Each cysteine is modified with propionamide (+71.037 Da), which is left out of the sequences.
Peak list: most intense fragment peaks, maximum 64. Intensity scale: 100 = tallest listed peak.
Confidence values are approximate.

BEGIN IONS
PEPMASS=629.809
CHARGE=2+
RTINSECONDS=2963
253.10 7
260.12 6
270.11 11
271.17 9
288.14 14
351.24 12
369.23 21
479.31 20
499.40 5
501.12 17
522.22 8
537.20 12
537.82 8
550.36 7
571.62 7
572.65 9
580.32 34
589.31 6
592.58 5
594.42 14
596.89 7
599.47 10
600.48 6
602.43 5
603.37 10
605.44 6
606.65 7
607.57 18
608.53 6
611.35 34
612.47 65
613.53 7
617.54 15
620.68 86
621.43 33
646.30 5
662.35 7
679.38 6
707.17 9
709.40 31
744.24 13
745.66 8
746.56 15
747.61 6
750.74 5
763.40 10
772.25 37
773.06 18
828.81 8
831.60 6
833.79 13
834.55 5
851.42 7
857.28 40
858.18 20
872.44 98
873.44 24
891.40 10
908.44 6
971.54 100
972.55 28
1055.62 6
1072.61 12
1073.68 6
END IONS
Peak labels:
a2+	260.12
b2-H2O+	270.11
b2+	288.14
y3+	351.24
b3-H2O+	369.23
y5+	479.31
a4+	522.22
b4+	550.36
y6+	580.32
precursor-H2O++	620.68
b5-NH3+	662.35
b5+	679.38
y7+	709.40
y8+	872.44
y8+ M+1	873.44
b8+	908.44
y9+	971.54
y9+ M+1	972.55
y10+	1072.61
y10+ M+1	1073.68
Assignment: WTVYETGAFGK - 99%
Formula: C60H83N13O17; Intensity explained: 48%; Cleavages seen: 7 of 10; Neutral mass: 1257.603 Da

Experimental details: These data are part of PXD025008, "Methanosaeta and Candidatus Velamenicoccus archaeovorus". Recorded for this sample: run type: fraction series; organism: Methanosaeta and Candidatus Velamenicoccus archaeovorus (enrichment culture); material: cells; medium: methanogenic medium with limonene as carbon source; extract: 10 000 S pellet (10kS cells); fraction: gel slice 02. The peptides result from digestion with trypsin. MS instrument: LTQ Orbitrap Velos | fragmentation: CID. Fragment tolerance: 0.5 m/z.